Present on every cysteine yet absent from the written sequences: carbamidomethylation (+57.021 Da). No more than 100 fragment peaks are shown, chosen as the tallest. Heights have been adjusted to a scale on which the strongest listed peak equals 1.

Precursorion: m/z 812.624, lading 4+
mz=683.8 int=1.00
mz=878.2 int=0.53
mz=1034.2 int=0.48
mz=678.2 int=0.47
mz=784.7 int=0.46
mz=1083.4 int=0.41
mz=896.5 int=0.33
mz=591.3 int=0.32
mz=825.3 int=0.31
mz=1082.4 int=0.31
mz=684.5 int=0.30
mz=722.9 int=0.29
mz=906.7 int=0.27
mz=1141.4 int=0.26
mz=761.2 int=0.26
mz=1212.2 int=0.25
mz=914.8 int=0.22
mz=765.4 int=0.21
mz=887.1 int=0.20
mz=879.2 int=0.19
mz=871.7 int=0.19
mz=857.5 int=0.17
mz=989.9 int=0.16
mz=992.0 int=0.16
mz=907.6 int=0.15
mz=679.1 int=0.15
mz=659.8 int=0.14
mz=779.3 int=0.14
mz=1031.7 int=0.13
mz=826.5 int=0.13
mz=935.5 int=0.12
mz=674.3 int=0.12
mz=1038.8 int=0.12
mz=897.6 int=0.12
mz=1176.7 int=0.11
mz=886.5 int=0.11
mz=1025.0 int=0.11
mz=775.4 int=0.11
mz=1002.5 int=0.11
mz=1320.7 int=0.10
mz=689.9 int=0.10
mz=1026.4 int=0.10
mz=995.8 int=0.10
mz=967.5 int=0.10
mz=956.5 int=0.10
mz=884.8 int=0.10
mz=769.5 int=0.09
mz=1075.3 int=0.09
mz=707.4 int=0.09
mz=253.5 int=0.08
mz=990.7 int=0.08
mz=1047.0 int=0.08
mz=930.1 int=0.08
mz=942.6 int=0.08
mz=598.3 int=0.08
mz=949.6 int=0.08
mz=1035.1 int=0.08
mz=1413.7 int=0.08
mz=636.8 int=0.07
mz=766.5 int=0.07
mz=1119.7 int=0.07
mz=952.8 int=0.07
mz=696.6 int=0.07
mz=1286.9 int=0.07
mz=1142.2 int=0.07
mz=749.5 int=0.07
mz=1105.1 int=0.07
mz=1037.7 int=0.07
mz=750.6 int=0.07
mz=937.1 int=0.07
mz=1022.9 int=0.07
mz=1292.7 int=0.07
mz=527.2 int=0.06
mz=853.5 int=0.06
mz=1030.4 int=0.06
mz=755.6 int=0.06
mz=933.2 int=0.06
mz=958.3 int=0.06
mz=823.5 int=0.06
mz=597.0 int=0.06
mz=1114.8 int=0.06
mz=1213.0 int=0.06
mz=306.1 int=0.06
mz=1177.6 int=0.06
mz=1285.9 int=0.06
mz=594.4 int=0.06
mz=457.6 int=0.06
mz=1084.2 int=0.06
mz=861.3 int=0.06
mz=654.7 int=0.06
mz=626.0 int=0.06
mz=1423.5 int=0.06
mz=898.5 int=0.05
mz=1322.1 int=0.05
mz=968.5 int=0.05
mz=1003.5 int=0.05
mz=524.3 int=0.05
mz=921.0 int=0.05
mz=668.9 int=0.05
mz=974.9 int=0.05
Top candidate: [+27.9949]-DGWHSWPIAHQWPQGPSAVDAAFSWEEK
Probability correct: 0.55
Other possibilities: DGWHS[+27.9949]WPIAHQWPQGPSAVDAAFSWEEK (confidence 0.10)
Same sequence; the site is what is uncertain.
Interpreted peaks (first sequence): b14^2 at 878.2 | b18^2 at 1034.2 | y5 at 678.2 | b21^3 at 784.7 | b19^2 at 1083.4 | y7 at 896.5 | y4 at 591.3 | y6 at 825.3 | y9 at 1082.4 | b19^3 at 722.9 | b15^2 at 906.7 | b20^2 at 1141.4 | b20^3 at 761.2 | b22^2 at 1212.2 | b12^2 at 765.4 | y5 iso1 at 679.1 | y6 iso1 at 826.5 | y7 iso1 at 897.6 | b21^2 at 1176.7 | b18-H2O^2 at 1025.0 | b18^3 at 689.9 | y8 at 967.5 | y17^2 at 952.8 | b5^2 at 306.1 | y8 iso1 at 968.5 | b4 at 524.3

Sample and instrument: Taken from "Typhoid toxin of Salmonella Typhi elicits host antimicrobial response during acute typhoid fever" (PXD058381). Species of origin: Homo sapiens. Recorded for this sample: material: blood plasma, immunodepleted of 14 abundant proteins. Proteins were subjected to digestion with trypsin. Measured on LTQ Orbitrap Elite (CID). Fragment m/z values are accurate only to about 0.5.